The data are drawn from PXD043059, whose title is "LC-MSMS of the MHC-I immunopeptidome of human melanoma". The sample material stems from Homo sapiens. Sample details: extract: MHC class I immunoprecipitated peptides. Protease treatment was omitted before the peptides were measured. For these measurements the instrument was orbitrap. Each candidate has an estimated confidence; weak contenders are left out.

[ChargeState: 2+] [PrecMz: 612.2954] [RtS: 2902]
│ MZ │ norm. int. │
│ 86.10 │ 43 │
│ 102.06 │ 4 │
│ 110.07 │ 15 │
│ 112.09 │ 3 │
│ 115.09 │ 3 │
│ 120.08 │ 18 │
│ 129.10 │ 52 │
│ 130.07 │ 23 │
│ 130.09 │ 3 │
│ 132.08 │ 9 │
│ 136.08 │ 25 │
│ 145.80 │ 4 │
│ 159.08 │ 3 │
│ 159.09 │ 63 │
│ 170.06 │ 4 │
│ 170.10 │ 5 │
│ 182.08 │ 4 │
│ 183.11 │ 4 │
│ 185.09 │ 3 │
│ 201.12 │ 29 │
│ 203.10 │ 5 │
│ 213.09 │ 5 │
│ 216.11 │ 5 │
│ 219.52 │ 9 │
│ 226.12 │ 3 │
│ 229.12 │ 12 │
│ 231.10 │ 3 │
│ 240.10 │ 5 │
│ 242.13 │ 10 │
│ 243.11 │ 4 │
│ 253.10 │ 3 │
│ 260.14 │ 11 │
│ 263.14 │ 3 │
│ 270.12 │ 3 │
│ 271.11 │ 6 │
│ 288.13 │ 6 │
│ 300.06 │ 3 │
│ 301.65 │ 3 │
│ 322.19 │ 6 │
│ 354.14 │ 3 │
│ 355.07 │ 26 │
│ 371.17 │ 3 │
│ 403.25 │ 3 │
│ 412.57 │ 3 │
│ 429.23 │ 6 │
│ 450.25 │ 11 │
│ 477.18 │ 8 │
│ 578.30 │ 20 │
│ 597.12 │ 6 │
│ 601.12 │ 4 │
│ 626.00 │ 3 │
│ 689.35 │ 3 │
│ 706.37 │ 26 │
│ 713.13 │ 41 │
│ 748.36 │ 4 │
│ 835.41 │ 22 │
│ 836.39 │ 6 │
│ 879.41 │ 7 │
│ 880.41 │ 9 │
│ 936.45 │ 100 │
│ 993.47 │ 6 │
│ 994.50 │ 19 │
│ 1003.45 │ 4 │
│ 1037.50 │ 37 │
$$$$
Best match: WTTEQQQRF
Probability correct: 99%
Competing matches: none
Modifications: none
Theoretical neutral mass: 1222.5731 Da
Precursor error: +2.6 ppm
Matched intensity: 44%
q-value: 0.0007
From protein: ADP-ribosylation factor-like protein 6-interacting protein 1 (ARL6IP1, Q15041)
Species: Homo sapiens
Measured neutral mass: 1222.576 Da
Order taken from the database: R8-F9
Matched peaks: 936.45 (y7); 159.09 (imm(W)); 1037.50 (y8); 706.37 (y5); 835.41 (y6); 578.30 (y4); 120.08 (imm(F)); 450.25 (y3); 260.14 (a2); 288.13 (b2); 322.19 (y2); 203.10 (internal-TT); 213.09 (internal-TE-H2O); 102.06 (imm(E)); 231.10 (internal-TE); 371.17 (b3-H2O); 270.12 (b2-H2O); 185.09 (internal-TT-H2O); 112.09 (imm(R-NH3))